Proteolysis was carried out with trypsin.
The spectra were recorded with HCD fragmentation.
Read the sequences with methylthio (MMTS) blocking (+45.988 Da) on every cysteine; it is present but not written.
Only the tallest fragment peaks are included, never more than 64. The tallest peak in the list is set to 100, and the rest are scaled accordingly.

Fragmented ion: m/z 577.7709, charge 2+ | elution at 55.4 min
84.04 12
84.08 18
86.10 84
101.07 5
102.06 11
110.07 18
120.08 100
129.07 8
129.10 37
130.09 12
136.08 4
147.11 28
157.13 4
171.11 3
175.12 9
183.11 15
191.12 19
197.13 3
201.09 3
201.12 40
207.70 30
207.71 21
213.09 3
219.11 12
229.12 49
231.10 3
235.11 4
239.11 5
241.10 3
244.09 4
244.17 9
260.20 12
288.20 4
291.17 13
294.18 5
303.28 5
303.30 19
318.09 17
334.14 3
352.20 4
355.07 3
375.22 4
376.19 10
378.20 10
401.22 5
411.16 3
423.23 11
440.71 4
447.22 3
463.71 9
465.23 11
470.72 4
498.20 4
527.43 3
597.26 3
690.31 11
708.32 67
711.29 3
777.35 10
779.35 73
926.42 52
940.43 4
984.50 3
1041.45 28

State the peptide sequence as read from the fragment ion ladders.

The neutral mass of the precursor (m/z 577.7709, 2+) is 1153.527 Da.

y series, reading in from the C-terminus, initial value water plus a proton (19.018):
y1 147.11: +128.09 = K
y3 291.17: +144.06 = tentatively G + S, order unknown
y4 378.20: +87.03 = S
y5 465.23: +87.03 = S
y7 708.32: +243.09 = tentatively D + Q, or E + N, or G + W, order unknown
y8 779.35: +71.03 = A
y9 926.42: +147.07 = F
y10 1041.45: +115.03 = D
MH+ minus the last y ion: 113.08 = L/I

b-ion series, N-terminus onward, starting at 1.007 (a proton):
b2 229.12: +228.11 = tentatively D + L/I, or E + V, or M + P, order unknown
b3 376.19: +147.07 = F
b4 447.22: +71.03 = A
b6 690.31: +243.09 = tentatively D + Q, or E + N, or G + W, order unknown

From these steps alone: LDFA[gap 243.09]SS[gap 144.06]K. Read L as L or I.

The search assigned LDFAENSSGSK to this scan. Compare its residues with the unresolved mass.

EN accounts for the 243.09 gap (calc. 243.086).
GS accounts for the 144.06 gap (calc. 144.053).
Whole peptide: calculated 1153.525 Da, measured 1153.527.

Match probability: 99%
Ion assignments: {"imm E-H2O": 84.04, "imm K-NH3": 84.08, "imm L/I": 86.10, "imm E": 102.06, "imm F": 120.08, "y1-H2O": 129.10, "y1-NH3": 130.09, "y1": 147.11, "internal-FA-CO": 191.12, "internal-AE": 201.09, "a2": 201.12, "internal-FA": 219.11, "b2": 229.12, "internal-EN": 244.09, "y3": 291.17, "internal-DFA": 334.14, "b3": 376.19, "y4": 378.20, "b4": 447.22, "y9++": 463.71, "y5": 465.23, "b6": 690.31, "y7": 708.32, "y8": 779.35, "y9": 926.42, "y10": 1041.45}